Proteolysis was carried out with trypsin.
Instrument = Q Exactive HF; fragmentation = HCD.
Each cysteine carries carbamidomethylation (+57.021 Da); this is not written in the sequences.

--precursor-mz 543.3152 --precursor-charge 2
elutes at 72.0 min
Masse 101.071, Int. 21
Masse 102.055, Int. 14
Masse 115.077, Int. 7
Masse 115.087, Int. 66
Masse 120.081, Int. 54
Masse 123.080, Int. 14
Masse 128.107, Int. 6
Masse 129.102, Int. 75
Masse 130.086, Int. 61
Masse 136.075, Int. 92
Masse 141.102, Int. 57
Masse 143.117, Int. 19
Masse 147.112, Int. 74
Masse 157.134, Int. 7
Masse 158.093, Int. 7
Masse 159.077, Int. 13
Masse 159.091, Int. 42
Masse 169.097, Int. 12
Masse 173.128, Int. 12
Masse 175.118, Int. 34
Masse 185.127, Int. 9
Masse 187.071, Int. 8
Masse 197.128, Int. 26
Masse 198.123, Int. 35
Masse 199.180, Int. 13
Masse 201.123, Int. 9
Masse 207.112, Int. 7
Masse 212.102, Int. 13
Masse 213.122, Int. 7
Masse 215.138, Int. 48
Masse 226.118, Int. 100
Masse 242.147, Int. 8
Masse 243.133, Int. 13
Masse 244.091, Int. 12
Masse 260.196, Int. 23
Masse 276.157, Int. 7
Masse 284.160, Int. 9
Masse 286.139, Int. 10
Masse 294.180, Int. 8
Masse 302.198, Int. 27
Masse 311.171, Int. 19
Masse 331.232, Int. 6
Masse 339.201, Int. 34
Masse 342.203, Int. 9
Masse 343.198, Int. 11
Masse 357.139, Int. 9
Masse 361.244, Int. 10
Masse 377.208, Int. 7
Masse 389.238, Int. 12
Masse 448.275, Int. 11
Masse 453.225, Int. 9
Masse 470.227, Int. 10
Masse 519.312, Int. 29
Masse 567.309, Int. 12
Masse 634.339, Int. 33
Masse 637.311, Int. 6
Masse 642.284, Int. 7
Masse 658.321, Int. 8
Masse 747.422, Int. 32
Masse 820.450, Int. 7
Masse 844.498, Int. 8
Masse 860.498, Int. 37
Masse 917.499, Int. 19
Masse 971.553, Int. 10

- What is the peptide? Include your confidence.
    PQLIDASTLK 99%

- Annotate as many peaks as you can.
  immonium Q 101.07, y1-H2O 129.10, y1-NH3 130.09, y1 147.11, a2 198.12, b2 226.12, y2 260.20, b3 339.20, LID internal 342.20, y3 361.24, y4 448.28, y5 519.31, b5 567.31, y6 634.34, y7 747.42, y8 860.50

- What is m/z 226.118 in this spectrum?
  The signal at m/z 226.118 corresponds to b2, namely the first 2 residues (PQ), charge 1+.

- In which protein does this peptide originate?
  Isopropylmalate dehydrogenase-like domain-containing protein (PTTT1_LOCUS8286, A0A8J9S3R3), residues 156 to 165.